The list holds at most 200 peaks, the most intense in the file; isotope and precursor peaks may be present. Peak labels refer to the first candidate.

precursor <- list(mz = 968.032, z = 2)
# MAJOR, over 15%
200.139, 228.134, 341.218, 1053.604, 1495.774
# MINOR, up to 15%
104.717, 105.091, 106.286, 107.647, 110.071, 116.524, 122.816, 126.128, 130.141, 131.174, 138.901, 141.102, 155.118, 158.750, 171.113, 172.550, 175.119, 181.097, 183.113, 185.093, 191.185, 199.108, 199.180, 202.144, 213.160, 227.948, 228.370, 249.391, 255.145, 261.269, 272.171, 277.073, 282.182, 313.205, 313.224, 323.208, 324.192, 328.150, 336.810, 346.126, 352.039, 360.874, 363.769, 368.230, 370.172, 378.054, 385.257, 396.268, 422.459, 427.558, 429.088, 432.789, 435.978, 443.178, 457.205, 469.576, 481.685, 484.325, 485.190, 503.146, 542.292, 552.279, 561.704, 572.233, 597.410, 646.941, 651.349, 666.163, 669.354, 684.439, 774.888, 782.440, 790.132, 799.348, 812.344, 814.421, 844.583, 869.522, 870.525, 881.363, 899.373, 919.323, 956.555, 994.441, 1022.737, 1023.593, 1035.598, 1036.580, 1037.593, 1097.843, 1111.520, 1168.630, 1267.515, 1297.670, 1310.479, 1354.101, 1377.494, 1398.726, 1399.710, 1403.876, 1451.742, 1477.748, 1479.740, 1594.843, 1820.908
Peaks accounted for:
175.12 y1 +R
272.17 y2 +P
385.26 y3 +L
484.33 y4 +V
597.41 y5 +I
684.44 y6 +S
869.52 y8 +GQ
956.56 y9 +S
1053.60 y10 +P
1168.63 y11 +D
1297.67 y12 +E
1398.73 y13 +T
1495.77 y14 +P
1594.84 y15 +V
228.13 b2 +NL
341.22 b3 +I
1451.74 b14
255.15 y2-NH3
368.23 y3-NH3
1035.60 y10-H2O
1036.58 y10-NH3
323.21 b3-H2O
324.19 b3-NH3
200.14 a2
313.22 a3
171.11 PT-CO internal
181.10 PT-H2O internal
185.09 PS internal
199.11 PT internal
213.16 IV internal
328.15 PTE internal
346.13 TED internal
370.17 PSGQ internal
443.18 PTED internal
457.21 PSGQS internal
126.13 reporter ion
130.14 reporter ion
870.53 y8 iso1
Best hit: NLIVPTEDPSGQSIVLPR 0.99
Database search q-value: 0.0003 | Source protein: Cilia- and flagella-associated protein 45 (MGAL_10B036346, A0A8B6EZW6) | Protein positions: 99-116 | Neutral mass: 1934.049 Da | Stretches of unproven order: N1-L2, G11-Q12

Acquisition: Sample organism: Mytilus galloprovincialis. Recorded for this sample: run type: fraction series; material: gills; mixed conditions: control, solvent control (acetone) and TDCPP 10 µg/L at 7 and 28 days; extract: high pH reversed-phase peptide fraction; fraction: fraction 3. The digest was prepared with trypsin. Which instrument? LTQ Orbitrap Elite.